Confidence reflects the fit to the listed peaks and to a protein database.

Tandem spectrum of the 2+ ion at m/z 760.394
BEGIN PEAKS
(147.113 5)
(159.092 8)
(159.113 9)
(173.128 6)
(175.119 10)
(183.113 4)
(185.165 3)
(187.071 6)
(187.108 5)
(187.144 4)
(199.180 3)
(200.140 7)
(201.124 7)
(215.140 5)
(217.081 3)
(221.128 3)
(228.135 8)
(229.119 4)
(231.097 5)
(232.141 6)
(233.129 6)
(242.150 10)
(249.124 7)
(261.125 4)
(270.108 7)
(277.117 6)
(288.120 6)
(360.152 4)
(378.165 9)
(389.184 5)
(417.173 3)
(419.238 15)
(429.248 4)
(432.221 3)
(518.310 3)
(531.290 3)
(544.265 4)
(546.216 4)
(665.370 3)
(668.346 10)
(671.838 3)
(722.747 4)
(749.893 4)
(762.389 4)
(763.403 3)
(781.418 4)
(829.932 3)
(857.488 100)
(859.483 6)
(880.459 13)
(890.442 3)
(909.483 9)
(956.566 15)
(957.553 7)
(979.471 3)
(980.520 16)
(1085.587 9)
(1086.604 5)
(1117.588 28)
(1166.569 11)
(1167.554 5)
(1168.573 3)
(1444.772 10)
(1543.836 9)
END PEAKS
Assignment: GETFEVPEIVPFR - 99%
Modified residues: none
Theoretical neutral mass: 1518.7718 Da
Backbone bonds with an ion: 8 of 12
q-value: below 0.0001
Protein's organism: Homo sapiens
Order not fixed by the main ion series: G1-E2, P7-I9, P11-F12
Fragment matches:
- y1, 175.12
- b2, 187.07
- b3-18, 270.11
- b3, 288.12
- internal ETF-18, 360.15
- internal ETF, 378.17
- b4-18, 417.17
- y3, 419.24
- y7^2, 429.25
- y4, 518.31
- b5-18, 546.22
- y7, 857.49
- y8, 956.57
- y9, 1085.59

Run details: In terms of species, the sample is from Homo sapiens. Sample conditions: material: cells; extract: streptavidin pull-down of biotinylated proteins. Cleavage enzyme: trypsin. The data come from Q Exactive HF. Multiply charged fragments may be listed at their singly charged m/z, since the data were charge-deconvoluted.